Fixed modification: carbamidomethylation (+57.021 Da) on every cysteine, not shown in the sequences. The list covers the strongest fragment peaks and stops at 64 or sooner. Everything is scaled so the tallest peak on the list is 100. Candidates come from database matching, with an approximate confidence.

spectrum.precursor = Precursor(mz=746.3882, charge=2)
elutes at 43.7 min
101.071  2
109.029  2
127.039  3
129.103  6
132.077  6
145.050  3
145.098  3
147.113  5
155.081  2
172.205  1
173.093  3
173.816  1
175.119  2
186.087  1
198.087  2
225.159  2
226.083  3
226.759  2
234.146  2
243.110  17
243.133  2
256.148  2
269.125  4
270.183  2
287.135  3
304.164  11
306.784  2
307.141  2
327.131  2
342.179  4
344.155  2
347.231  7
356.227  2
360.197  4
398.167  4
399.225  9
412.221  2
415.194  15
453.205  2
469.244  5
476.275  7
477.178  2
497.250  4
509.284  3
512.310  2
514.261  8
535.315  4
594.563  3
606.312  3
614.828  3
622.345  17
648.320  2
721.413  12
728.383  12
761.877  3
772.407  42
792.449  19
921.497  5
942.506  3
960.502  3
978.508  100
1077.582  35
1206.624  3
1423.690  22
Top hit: ATNQVGEAVSTSSLK
Posterior probability: 99%
Precursor error: +2.8 ppm
Share of listed intensity explained: 60%
Cleavages seen: 11 of 14
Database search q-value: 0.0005
Protein: Titin (sls, Q9I7U4)
Position in protein: 2699-2713
Stretches of unproven order: A1-T2, T11-S12, S13-L14
Assigned peaks:
101.071  2 <imm(Q)>
109.029  2 <unassigned>
127.039  3 <unassigned>
129.103  6 <y1-H2O>
132.077  6 <unassigned>
145.050  3 <unassigned>
145.098  3 <a2>
147.113  5 <y1>
155.081  2 <b2-H2O>
172.205  1 <unassigned>
173.093  3 <b2>
173.816  1 <unassigned>
175.119  2 <unassigned>
186.087  1 <unassigned>
198.087  2 <unassigned>
225.159  2 <unassigned>
226.083  3 <unassigned>
226.759  2 <unassigned>
234.146  2 <unassigned>
243.110  17 <internal NQ>
243.133  2 <unassigned>
256.148  2 <unassigned>
269.125  4 <b3-H2O>
270.183  2 <unassigned>
287.135  3 <b3>
304.164  11 <unassigned>
306.784  2 <unassigned>
307.141  2 <unassigned>
327.131  2 <unassigned>
342.179  4 <internal NQV>
344.155  2 <internal TNQ>
347.231  7 <y3>
356.227  2 <unassigned>
360.197  4 <unassigned>
398.167  4 <b4-NH3>
399.225  9 <unassigned>
412.221  2 <unassigned>
415.194  15 <b4>
453.205  2 <unassigned>
469.244  5 <unassigned>
476.275  7 <unassigned>
477.178  2 <unassigned>
497.250  4 <unassigned>
509.284  3 <unassigned>
512.310  2 <unassigned>
514.261  8 <b5>
535.315  4 <y5>
594.563  3 <unassigned>
606.312  3 <unassigned>
614.828  3 <unassigned>
622.345  17 <y6>
648.320  2 <unassigned>
721.413  12 <y7>
728.383  12 <unassigned>
761.877  3 <unassigned>
772.407  42 <unassigned>
792.449  19 <y8>
921.497  5 <y9>
942.506  3 <unassigned>
960.502  3 <y10-H2O>
978.508  100 <y10>
1077.582  35 <y11>
1206.624  3 <unassigned>
1423.690  22 <unassigned>

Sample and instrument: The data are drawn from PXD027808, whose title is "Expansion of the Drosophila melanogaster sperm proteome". Sample: Drosophila melanogaster. Recorded for this sample: strain: w1118; material: sperm from seminal vesicles; time: 7 days old; medium: cornmeal medium. The protease here was trypsin. Instrument for these spectra: Q Exactive.